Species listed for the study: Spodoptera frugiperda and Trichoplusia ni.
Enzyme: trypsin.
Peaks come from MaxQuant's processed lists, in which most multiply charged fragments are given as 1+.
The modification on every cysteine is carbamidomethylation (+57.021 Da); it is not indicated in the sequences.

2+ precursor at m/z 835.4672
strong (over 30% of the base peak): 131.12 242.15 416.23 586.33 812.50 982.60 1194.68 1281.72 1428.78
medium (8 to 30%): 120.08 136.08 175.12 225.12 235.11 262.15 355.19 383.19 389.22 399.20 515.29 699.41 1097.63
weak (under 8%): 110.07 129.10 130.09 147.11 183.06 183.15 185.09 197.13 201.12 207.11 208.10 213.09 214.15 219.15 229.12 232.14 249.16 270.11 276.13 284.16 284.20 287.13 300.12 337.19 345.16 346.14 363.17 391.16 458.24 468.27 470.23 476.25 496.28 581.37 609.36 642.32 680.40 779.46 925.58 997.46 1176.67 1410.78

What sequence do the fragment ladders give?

For the precursor at m/z 835.4672 in charge state 2+, the neutral mass is 1668.920 Da.

The y-ion series, read from the C-terminus, with a start of 19.018 (water plus a proton):
y1 175.12: +156.10 = R
y2 232.14: +57.02 = G
y4 416.23: +184.09 = possibly P + S (order not shown)
y5 515.29: +99.06 = V
y6 586.33: +71.04 = A
y7 699.41: +113.08 = L/I
y8 812.50: +113.09 = L/I
y9 925.58: +113.08 = L/I
y10 982.60: +57.02 = G
y11 1097.63: +115.03 = D
y12 1194.68: +97.05 = P
y13 1281.72: +87.04 = S
y14 1428.78: +147.06 = F
How far from the last y ion to MH+? 241.15 = possibly L/I + Q (order not shown)

b-ion series, N-terminus onward, starting at 1.007 (a proton):
b2 242.15: +241.14 = possibly L/I + Q (order not shown)
b3 389.22: +147.07 = F
b4 476.25: +87.03 = S

That gives [241.14 Da]FSPDGLLLAV[184.09 Da]GR; these steps do not settle the rest. Leu and Ile weigh the same, so both are written L.

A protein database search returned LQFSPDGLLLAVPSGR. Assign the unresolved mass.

The gap of 241.14 is LQ, calculated 241.143.
The gap of 184.09 is PS, calculated 184.085.
The peptide's calculated mass is 1668.920 Da.

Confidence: 99%
Explained peaks:
175.12: y1
232.14: y2
416.23: y4
515.29: y5
586.33: y6
699.41: y7
812.50: y8
925.58: y9
982.60: y10
1097.63: y11
1194.68: y12
1281.72: y13
1428.78: y14
242.15: b2
389.22: b3
476.25: b4
399.20: y4-NH3
1176.67: y12-H2O
1410.78: y14-H2O
225.12: b2-NH3
458.24: b4-H2O
214.15: a2
185.09: internal SP
197.13: internal VP
207.11: internal FS-CO
213.09: internal PD
235.11: internal FS
270.11: internal PDG
276.13: internal QF
284.16: internal VPS
284.20: internal GLL
300.12: internal SPD
345.16: internal QFS-H2O
355.19: internal AVPS
363.17: internal QFS
383.19: internal PDGL
496.28: internal PDGLL
609.36: internal PDGLLL
120.08: immonium F